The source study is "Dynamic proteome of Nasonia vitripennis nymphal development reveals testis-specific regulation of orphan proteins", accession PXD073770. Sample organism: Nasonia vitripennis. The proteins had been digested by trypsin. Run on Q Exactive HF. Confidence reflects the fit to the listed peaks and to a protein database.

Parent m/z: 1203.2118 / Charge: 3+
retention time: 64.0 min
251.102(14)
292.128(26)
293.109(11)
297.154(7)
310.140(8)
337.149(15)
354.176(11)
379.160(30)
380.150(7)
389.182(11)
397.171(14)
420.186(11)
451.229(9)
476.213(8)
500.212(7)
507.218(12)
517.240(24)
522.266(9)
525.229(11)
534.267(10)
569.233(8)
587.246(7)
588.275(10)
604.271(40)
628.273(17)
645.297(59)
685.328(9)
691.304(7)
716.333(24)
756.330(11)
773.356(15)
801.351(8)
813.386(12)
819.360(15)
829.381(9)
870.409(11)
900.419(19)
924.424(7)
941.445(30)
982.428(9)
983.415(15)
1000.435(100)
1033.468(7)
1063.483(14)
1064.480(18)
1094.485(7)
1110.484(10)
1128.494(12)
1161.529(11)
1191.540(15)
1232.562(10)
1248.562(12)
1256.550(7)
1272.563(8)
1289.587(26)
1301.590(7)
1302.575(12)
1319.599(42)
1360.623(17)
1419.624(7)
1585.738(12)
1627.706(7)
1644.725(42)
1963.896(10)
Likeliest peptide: SYQPQPQAYQQPQYQQPQYQQPQSYQSQY 99%
Molecular formula: C161H223N43O53; Calculated mass: 3606.6076 Da; Explained intensity: 72%; Bond coverage: 17 of 28; Taxon: Nasonia vitripennis; Order taken from the database: S1-Y2, P6-Q7, P12-Q16, P17-Q18, P22-Y25, Q28-Y29
Assigned peaks: {"1000.435": "y8", "645.297": "int PQYQQ", "1644.725": "y13", "1319.599": "b11", "604.271": "b5", "379.160": "b3", "292.128": "y2-H2O", "716.333": "int PQAYQQ", "517.240": "int YQPQ", "900.419": "b8", "1064.480": "b9 isotope", "1191.540": "b10", "983.415": "y8-NH3", "1063.483": "b9", "251.102": "b2", "397.171": "y3", "507.218": "y4-H2O", "1128.494": "y9", "1302.575": "b11-NH3", "354.176": "int QPQ", "525.229": "y4", "420.186": "int YQQ", "293.109": "y2-NH3", "389.182": "int YQP", "1110.484": "y9-H2O", "1963.896": "b16", "588.275": "int PQAYQ", "685.328": "int PQPQAY", "451.229": "int QPQP", "982.428": "y8-H2O", "522.266": "int PQPQA", "829.381": "b7", "310.140": "y2", "476.213": "b4", "1627.706": "y13-NH3", "587.246": "b5-NH3", "691.304": "int PQSYQS", "1256.550": "y10", "297.154": "int PQA", "1301.590": "b11-H2O", "1419.624": "y11"}